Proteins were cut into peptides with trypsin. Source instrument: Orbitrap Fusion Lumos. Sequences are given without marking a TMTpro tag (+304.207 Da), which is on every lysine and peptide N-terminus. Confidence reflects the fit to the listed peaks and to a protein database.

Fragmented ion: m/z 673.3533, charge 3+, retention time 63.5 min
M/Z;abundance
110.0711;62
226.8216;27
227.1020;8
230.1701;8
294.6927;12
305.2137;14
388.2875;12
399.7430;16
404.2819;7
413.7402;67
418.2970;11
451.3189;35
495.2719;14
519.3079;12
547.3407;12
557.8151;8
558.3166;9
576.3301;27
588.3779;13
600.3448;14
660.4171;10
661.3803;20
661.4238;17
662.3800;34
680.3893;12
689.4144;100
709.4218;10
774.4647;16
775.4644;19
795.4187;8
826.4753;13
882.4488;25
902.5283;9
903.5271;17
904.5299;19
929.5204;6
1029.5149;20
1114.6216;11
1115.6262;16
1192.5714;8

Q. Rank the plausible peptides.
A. VDGLHYFSDNKD [high]

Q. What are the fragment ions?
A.
y3	680.3893
y4	795.4187
y5	882.4488
y6	1029.5149
y7	1192.5714
b1	404.2819
b2	519.3079
b3	576.3301
b4	689.4144
b5	826.4753
b5(2+)	413.7402
b6(2+)	495.2719
y3-H2O	662.3800
b3-H2O	558.3166
a4	661.4238
imm. H	110.0711
tag ion	305.2137